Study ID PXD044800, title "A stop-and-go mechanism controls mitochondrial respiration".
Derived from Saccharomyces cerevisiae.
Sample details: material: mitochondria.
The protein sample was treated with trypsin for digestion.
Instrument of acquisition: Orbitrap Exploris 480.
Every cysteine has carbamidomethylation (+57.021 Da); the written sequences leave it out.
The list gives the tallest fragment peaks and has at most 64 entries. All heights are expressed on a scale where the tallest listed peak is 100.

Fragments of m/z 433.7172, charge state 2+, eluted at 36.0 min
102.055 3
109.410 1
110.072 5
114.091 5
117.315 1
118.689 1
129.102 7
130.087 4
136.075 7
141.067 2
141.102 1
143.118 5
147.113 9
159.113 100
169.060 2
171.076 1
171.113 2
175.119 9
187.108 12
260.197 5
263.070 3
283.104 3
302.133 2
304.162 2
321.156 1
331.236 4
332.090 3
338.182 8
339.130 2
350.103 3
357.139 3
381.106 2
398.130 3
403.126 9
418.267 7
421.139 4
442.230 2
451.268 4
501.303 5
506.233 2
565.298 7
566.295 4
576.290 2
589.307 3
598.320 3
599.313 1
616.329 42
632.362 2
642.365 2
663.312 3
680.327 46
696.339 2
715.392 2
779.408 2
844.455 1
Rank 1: SVDM[Oxidation]SALK, probability 99%
Modifications: oxidation on M4
Calculated monoisotopic mass: 865.4215 Da
Error: -1.9 ppm
Explained intensity: 70%
Cleavages seen: 7 of 7
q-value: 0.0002
Protein's organism: Saccharomyces cerevisiae
Cleavage: one end was not made by the enzyme
Residues whose order the peaks leave open: none
Ions assigned:
m/z 147.113: y1 +K
m/z 260.197: y2 +L
m/z 331.236: y3 +A
m/z 418.267: y4 +S
m/z 565.298: y5 +M[Oxidation]
m/z 680.327: y6 +D
m/z 779.408: y7 +V
m/z 187.108: b2 +SV
m/z 302.133: b3 +D
m/z 129.102: y1-H2O
m/z 130.087: y1-NH3
m/z 501.303: y5-CH4SO
m/z 616.329: y6-CH4SO
m/z 159.113: a2
m/z 263.070: DM[Oxidation] internal
m/z 332.090: DM[Oxidation]S-H2O internal
m/z 350.103: DM[Oxidation]S internal
m/z 421.139: DM[Oxidation]SA internal